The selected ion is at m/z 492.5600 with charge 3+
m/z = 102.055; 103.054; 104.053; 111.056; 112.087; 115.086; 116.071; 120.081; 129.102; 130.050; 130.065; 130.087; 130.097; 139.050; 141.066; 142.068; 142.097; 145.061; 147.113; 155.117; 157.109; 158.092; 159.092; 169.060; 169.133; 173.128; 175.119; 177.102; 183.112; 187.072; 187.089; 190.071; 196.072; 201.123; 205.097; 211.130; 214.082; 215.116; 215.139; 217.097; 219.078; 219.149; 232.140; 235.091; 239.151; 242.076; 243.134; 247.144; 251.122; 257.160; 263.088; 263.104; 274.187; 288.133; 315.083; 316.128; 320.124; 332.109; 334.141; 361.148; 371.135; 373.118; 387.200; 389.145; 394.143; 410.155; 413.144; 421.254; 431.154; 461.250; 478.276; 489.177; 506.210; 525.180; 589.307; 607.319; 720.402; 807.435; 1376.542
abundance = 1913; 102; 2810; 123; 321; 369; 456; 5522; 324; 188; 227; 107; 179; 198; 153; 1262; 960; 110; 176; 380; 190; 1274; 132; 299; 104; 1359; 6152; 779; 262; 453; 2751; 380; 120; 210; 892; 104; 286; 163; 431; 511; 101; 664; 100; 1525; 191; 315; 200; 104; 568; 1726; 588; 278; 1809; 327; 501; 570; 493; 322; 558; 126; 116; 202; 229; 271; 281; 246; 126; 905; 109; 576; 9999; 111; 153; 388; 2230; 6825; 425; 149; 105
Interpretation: MMFDGSSIEGFVR
Estimated probability: 99%
Alternative assignments: none close
Modified residues: none | Precursor mass error: -0.2 ppm | Share of listed intensity explained: 80% | Backbone bonds with an ion: 10 of 12 | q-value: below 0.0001 | Protein: Glutamine synthetase (glnA, A0A0B6AMQ4) | Position in protein: 50-62 | Organism: Priestia megaterium | Residues the ladder does not order: G5-S6
Labelled peaks: Imm-E 102.055 | Imm-M 104.053 | Imm-R-NH3 112.087 | Imm-F 120.081 | int GS 145.061 | y1-H2O 157.109 | y1-NH3 158.092 | int EG-H2O 169.060 | int SI-CO 173.128 | y1 175.119 | int GF-CO 177.102 | int SI-H2O 183.112 | int EG 187.072 | int SI 201.123 | int GF 205.097 | y3^2 211.130 | int IE-CO 215.139 | int FV-CO 219.149 | a2 235.091 | int IE 243.134 | int FV 247.144 | y2-NH3 257.160 | b2 263.088 | int FD 263.104 | y2 274.187 | int EGF-H2O 316.128 | int FDG 320.124 | int EGF 334.141 | int MFD 394.143 | b3 410.155 | y3 421.254 | y4-NH3 461.250 | y4 478.276 | b4 525.180 | y5-H2O 589.307 | y5 607.319 | y6 720.402 | y7 807.435

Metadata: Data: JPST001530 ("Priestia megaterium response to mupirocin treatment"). Species: Priestia megaterium NBRC 15308 = ATCC 14581. The sample: strain: NBRC 15308 (ATCC 14581). Proteins were cut into peptides with trypsin. The peptides were measured on Q Exactive.